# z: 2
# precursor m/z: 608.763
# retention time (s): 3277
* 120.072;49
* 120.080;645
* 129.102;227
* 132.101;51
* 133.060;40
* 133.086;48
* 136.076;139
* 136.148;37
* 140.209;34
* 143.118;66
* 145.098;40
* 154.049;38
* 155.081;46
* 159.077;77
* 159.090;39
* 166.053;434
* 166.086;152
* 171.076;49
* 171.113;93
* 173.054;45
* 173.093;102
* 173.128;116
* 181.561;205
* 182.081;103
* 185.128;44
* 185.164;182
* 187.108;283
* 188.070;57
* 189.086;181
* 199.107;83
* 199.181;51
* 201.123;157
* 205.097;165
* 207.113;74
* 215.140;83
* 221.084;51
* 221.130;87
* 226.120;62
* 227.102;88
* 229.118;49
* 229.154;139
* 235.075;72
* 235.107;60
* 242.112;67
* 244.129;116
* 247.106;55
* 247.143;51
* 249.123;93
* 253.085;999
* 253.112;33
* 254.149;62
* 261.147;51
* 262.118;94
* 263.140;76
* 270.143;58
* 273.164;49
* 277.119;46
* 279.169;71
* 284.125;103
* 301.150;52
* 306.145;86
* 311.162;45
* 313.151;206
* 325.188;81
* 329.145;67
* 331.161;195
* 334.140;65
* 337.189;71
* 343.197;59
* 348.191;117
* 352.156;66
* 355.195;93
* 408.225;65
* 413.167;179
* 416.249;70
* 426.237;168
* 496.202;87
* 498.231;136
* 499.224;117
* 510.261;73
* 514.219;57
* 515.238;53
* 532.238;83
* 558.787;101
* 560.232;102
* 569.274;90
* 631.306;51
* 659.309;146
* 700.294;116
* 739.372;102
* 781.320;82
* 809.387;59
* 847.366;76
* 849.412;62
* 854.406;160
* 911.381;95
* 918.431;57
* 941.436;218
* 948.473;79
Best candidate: FGTPEGEFVSM[Oxidation] (confidence 99%)
Modifications: oxidation on M11
Elemental formula: C54H77N11O19S
Calculated mass: 1215.5118 Da
Explained intensity: 33%
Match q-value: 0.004
From protein: Malate dehydrogenase, cytoplasmic (MDH1, P40925)
Observed mass: 1215.511 Da
Specificity: one end was not made by the enzyme
Order taken from the database: F1-G2, P4-E5, G6-E7
Matched peaks:
166.053	y1
253.085	y2
352.156	y3
499.224	y4
911.381	y8
205.097	b2
306.145	b3
532.238	b5
189.086	y2-CH4SO
235.075	y2-H2O
334.140	y3-H2O
700.294	b7-H2O
847.366	b8-H2O
284.125	internal PEG
413.167	internal PEGE
560.232	internal PEGEF
120.080	immonium F

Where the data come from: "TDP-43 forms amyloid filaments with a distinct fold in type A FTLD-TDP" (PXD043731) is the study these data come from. Organism of origin: Homo sapiens. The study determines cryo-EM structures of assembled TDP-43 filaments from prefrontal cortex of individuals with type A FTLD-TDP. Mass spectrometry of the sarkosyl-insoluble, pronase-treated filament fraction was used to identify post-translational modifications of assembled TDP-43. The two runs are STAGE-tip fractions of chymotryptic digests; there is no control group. Digestion protease: chymotrypsin. MS instrument: Orbitrap Eclipse | fragmentation: HCD.